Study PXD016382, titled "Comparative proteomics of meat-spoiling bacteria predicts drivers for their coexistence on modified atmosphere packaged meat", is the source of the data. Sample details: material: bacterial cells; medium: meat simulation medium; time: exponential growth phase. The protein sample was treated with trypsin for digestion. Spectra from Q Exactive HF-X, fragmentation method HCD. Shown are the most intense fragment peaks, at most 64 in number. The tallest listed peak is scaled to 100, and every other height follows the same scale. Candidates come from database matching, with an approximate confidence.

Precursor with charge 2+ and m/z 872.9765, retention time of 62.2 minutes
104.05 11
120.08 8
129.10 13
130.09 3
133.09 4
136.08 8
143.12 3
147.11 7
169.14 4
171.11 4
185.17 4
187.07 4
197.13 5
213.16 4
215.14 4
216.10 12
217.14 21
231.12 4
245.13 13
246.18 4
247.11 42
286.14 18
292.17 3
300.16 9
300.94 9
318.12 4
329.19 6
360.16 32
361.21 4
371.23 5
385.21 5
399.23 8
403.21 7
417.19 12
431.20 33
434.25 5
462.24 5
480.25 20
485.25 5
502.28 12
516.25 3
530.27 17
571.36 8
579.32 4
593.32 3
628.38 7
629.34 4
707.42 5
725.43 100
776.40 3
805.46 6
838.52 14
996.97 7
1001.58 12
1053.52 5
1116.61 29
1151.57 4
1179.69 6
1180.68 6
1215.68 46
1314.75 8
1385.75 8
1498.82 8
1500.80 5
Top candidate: MLDAVVDYLPGPLDVK
Est. probability: 0.99
Modified residues: none; Calculated mass: 1743.9117 Da; Precursor mass error: +15.3 ppm; Backbone bonds with an ion: 13 of 15; Precursor neutral mass: 1743.938 Da; Order not shown by the fragments: M1-L2, P12-L13
Peak labels:
- M immonium, 104.05
- y1-H2O, 129.10
- y1-NH3, 130.09
- Y immonium, 136.08
- int. AV-CO, 143.12
- y1, 147.11
- int. AV, 171.11
- int. DA, 187.07
- a2, 217.14
- b2, 245.13
- y2, 246.18
- int. DAV, 286.14
- int. LDA, 300.16
- b3, 360.16
- y3, 361.21
- int. DAVV, 385.21
- int. LDAV, 399.23
- a4, 403.21
- b4, 431.20
- int. PGPLD, 480.25
- a5, 502.28
- b5, 530.27
- y5, 571.36
- int. PGPLDV, 579.32
- y6, 628.38
- b6, 629.34
- y7-H2O, 707.42
- y7, 725.43
- y8, 838.52
- y9, 1001.58
- y10, 1116.61
- y11, 1215.68
- y12, 1314.75
- y14, 1500.80